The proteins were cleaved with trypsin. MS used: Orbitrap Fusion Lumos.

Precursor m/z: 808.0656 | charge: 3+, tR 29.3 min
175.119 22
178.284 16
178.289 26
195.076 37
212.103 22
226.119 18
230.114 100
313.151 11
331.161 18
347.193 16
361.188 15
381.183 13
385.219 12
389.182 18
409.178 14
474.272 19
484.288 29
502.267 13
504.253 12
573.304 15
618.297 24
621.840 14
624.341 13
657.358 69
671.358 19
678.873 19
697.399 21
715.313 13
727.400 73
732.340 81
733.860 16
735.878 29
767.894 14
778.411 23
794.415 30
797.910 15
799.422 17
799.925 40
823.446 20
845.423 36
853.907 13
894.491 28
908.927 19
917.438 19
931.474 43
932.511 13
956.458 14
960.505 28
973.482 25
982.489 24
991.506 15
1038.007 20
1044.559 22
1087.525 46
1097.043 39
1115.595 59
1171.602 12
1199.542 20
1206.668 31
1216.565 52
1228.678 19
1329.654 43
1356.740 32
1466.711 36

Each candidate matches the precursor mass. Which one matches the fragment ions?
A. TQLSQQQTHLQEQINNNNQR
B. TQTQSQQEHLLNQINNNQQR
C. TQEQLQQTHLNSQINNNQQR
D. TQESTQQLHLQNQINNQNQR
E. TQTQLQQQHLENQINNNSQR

Answer E: TQTQLQQQHLENQINNNSQR.

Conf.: near certain, 99%
Fragment matches: y1 = 175.119 | y4 = 504.253 | y5 = 618.297 | y6 = 732.340 | y7 = 845.423 | y8 = 973.482 | y9 = 1087.525 | y10 = 1216.565 | y11 = 1329.654 | y12 = 1466.711 | y12++ = 733.860 | y16++ = 982.489 | y18++ = 1097.043 | b2 = 230.114 | b3 = 331.161 | y6-NH3 = 715.313 | y8-NH3 = 956.458 | y10-NH3 = 1199.542 | y15-NH3++ = 917.438 | y17-NH3++ = 1038.007 | b2-H2O = 212.103 | b3-H2O = 313.151